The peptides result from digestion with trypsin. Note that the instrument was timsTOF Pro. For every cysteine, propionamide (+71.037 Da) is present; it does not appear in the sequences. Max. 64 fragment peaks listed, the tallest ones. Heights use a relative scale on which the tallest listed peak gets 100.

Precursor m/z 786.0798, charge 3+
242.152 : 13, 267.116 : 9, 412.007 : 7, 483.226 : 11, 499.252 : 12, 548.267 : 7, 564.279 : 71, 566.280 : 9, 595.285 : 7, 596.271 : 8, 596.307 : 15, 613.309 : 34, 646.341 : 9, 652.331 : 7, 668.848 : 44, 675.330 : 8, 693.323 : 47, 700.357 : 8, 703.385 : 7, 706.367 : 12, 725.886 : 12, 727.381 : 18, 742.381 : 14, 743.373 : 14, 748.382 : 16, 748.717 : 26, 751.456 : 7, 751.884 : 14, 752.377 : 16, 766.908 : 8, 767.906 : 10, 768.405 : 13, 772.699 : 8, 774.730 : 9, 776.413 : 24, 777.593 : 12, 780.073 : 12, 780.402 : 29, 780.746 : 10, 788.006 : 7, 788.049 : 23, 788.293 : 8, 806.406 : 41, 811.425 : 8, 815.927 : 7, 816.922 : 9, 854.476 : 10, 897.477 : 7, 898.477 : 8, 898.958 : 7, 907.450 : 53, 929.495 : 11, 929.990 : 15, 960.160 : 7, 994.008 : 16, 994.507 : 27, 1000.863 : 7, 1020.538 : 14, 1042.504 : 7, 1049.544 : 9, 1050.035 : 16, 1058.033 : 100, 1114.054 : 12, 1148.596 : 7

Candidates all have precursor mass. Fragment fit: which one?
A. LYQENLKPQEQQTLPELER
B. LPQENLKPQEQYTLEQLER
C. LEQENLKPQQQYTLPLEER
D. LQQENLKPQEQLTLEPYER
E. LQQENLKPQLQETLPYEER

Chosen: D (LQQENLKPQEQLTLEPYER). Matches among the b and y ions: 0 for A, 0 for B, 3 for C, 15 for D and 12 for E.

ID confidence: almost certain, 99%
Annotation: {"242.152": "b2+", "499.252": "b4+", "564.279": "y4+", "595.285": "b5-H2O+", "596.271": "b5-NH3+", "596.307": "b10-NH3++", "668.848": "b11++", "693.323": "y5+", "743.373": "y12-NH3++", "748.382": "y18+++", "748.717": "y18+++ M+1", "751.884": "y12++", "766.908": "b13-H2O++", "780.073": "parent-H2O+++", "780.402": "parent-NH3+++", "806.406": "y6+", "815.927": "y13++", "854.476": "b7+", "907.450": "y7+", "929.495": "y15++", "929.990": "y15++ M+1", "994.008": "y16++", "994.507": "y16++ M+1", "1020.538": "y8+", "1058.033": "y17++", "1148.596": "y9+"}